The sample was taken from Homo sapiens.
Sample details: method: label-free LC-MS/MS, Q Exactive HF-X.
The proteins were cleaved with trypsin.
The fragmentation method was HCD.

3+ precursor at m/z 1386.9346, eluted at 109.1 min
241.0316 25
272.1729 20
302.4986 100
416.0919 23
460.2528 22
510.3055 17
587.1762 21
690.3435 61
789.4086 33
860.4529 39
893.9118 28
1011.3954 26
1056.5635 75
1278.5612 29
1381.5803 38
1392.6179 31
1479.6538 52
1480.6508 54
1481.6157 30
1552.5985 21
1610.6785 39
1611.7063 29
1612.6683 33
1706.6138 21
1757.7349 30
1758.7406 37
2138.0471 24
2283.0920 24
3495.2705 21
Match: EGDKEEDHAGTFQIIDEEETQFMSNC[Cysteinyl]PVAVTESTPR
ID confidence: tentative
Could also be: none close
Measured neutral mass: 4157.782 Da
Interpreted peaks: y2 at 272.17, y4 at 460.25, y6 at 690.34, y7 at 789.41, y8 at 860.45, b9 at 1011.40, y10 at 1056.56, y11 at 1278.56, y12 at 1392.62, y13 at 1479.65, y13 iso1 at 1480.65, y14 at 1610.68, y15 at 1757.73, y15 iso1 at 1758.74